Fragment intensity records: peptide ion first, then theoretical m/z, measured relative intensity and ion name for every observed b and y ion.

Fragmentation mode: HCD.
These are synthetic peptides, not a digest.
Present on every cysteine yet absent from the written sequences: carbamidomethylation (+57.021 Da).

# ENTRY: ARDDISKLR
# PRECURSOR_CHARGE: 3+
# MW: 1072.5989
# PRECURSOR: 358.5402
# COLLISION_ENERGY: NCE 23
m/z|norm. int.|ion
175.12|37|y1
208.65|8|y3++
229.60|7|b4++
252.17|29|y4++
286.15|7|b5++
288.20|33|y2
308.71|67|y5++
366.22|8|y6++
416.30|36|y3
423.74|9|y7++
458.20|100|b4
503.33|74|y4
571.28|34|b5
658.32|13|b6

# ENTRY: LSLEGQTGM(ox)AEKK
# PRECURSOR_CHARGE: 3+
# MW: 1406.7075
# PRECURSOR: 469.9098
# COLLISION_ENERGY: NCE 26
m/z|norm. int.|ion
147.11|5|y1
201.12|29|b2
275.21|7|y2
314.21|1|b3
340.18|1|y6++
390.70|2|y7++
404.25|1|y3
443.25|2|b4
454.73|2|y8++
475.29|2|y4
483.24|27|y9++
547.76|34|y10++
604.30|89|y11++
622.32|2|y5
628.33|1|b6
647.82|100|y12++
679.34|4|y6
780.39|6|y7
908.45|1|y8
965.47|5|y9
1094.51|2|y10

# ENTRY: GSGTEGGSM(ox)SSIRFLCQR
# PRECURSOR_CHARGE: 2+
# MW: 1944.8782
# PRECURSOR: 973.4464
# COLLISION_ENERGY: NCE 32
m/z|norm. int.|ion
175.12|100|y1
303.13|14|b4
303.18|14|y2
463.21|28|y3
576.29|19|y4
583.81|22|y9++
723.36|59|y5
757.86|54|y13++
1223.53|19|b13

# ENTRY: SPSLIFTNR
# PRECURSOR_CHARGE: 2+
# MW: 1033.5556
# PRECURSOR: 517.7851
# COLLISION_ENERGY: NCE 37
m/z|norm. int.|ion
175.12|53|y1
185.09|52|b2
272.12|33|b3
289.16|5|y2
385.21|7|b4
390.21|22|y3
537.28|100|y4
650.36|94|y5
763.45|37|y6
850.48|80|y7
860.45|3|b8
947.53|3|y8

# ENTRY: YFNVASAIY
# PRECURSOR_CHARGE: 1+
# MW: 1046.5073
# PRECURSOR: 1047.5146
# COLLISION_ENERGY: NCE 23
m/z|norm. int.|ion
182.08|1|y1
295.17|2|y2
311.14|3|b2
366.20|1|y3
425.18|32|b3
453.23|2|y4
524.25|42|b4
595.29|57|b5
623.34|5|y6
682.32|26|b6
737.38|4|y7
753.36|89|b7
866.44|100|b8
884.45|1|y8

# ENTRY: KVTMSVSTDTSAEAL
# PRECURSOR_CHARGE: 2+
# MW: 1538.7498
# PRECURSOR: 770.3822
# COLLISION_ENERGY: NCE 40
m/z|norm. int.|ion
132.10|100|y1
203.14|65|y2
228.17|16|b2
329.22|20|b3
460.26|20|b4
547.29|19|b5
646.36|54|b6
733.39|21|b7
949.47|22|b9

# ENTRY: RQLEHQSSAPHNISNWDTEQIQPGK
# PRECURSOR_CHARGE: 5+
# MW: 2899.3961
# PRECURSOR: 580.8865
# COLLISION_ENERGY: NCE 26
m/z|norm. int.|ion
147.11|13|y1
204.13|12|y2
301.19|100|y3
332.68|4|b5++
396.71|11|b6++
424.55|6|b11+++
429.25|12|y4
440.23|11|b7++
450.74|7|y8++
462.56|12|b12+++
500.26|17|b13+++
519.26|15|b9++
529.27|14|b14+++
542.33|26|y5
567.28|44|b15+++
567.79|5|b10++
629.31|16|b16+++
636.32|8|b11++
664.35|7|b5
667.65|62|b17+++
670.39|41|y6
693.34|10|b12++
701.33|18|b18+++
744.35|13|b19+++
746.36|7|y20+++
749.88|10|b13++
787.03|7|b20+++
793.40|10|b14++
799.43|19|y7
850.42|29|b15++
900.48|16|y8
943.46|10|b16++
1000.97|16|b17++
1180.04|7|b20++

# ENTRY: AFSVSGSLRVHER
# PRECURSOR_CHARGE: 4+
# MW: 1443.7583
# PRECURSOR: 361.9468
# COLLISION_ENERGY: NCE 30
m/z|norm. int.|ion
175.12|28|y1
219.11|5|b2
304.16|2|y2
405.24|3|y6++
441.22|5|y3
448.76|5|y7++
477.27|17|y8++
520.78|100|y9++
540.29|6|y4
570.32|15|y10++
613.83|13|y11++

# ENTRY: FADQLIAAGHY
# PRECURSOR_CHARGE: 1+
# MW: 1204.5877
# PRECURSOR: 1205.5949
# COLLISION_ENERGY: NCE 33
m/z|norm. int.|ion
219.11|9|b2
319.14|61|y2
334.14|15|b3
376.16|45|y3
447.20|53|y4
462.20|33|b4
518.24|100|y5
575.28|52|b5
631.32|37|y6
688.37|16|b6
744.40|11|y7
759.40|15|b7
830.44|10|b8
872.46|11|y8
887.46|10|b9
987.49|6|y9
1024.52|21|b10
1058.53|2|y10

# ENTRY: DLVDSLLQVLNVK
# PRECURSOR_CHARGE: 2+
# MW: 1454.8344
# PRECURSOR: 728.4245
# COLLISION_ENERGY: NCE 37
m/z|norm. int.|ion
147.11|22|y1
229.12|100|b2
360.22|28|y3
473.31|25|y4
572.38|20|y5
700.44|29|y6
813.52|27|y7
926.60|12|y8
1128.66|45|y10

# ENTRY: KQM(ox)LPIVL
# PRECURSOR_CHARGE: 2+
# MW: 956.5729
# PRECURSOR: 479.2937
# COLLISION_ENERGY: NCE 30
m/z|norm. int.|ion
132.10|39|y1
231.17|35|y2
257.16|1|b2
259.14|2|b4++
307.67|23|b5++
344.25|1|y3
364.21|3|b6++
404.20|4|b3
413.75|2|b7++
441.31|3|y4
517.28|40|b4
554.39|1|y5
614.33|6|b5
727.42|100|b6
826.49|30|b7

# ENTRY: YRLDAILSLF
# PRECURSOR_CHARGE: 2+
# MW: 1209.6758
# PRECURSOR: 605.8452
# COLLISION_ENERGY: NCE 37
m/z|norm. int.|ion
166.09|47|y1
279.17|18|y2
310.16|2|b5++
320.17|5|b2
366.71|1|b6++
433.26|1|b3
466.76|1|b8++
548.28|39|b4
619.32|85|b5
732.40|100|b6
845.49|40|b7
932.52|62|b8
1045.60|8|b9